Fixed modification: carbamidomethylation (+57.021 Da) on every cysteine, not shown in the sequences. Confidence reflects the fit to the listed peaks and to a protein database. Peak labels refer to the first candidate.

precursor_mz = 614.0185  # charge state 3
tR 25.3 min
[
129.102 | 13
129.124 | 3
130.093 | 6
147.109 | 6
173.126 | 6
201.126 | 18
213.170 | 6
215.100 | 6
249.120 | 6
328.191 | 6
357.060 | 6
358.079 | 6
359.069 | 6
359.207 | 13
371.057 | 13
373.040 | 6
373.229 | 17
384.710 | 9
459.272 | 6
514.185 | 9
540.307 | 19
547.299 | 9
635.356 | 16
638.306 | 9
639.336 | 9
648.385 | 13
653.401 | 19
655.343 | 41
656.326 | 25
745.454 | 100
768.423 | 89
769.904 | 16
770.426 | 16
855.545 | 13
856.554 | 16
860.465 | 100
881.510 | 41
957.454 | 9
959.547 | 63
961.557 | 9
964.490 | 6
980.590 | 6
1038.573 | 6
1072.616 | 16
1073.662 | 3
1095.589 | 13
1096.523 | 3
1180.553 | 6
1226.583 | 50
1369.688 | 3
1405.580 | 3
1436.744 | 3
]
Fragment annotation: 648.385: y(6) | 745.454: y(7) | 373.229: y(7)(2+) | 860.465: y(8) | 959.547: y(9) | 1072.616: y(10) | 655.343: b(6) | 768.423: b(7) | 384.710: b(7)(2+) | 881.510: b(8) | 980.590: b(9) | 1095.589: b(10) | 129.102: y(1)-H2O | 638.306: b(6)-NH3 | 201.126: a(2) | 215.100: int(VD)
Proposed peptide: DIKPSNILVDPSTVTLK
Estimated confidence: good
Calculated mass: 1839.0353 Da; Precursor mass error: -0.9 ppm; Explained intensity: 60%; Bond coverage: 6 of 16; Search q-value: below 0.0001; Observed mass: 1839.034 Da; Stretches of unproven order: D1-N6, S12-K17

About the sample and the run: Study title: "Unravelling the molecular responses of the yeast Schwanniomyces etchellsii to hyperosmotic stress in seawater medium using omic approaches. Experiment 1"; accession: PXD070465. Sample details: organism: Schwanniomyces etchellsii; strain: CECT 11406; material: yeast cells. Proteolysis: trypsin. The experiment used TripleTOF 6600+ as its mass spectrometer.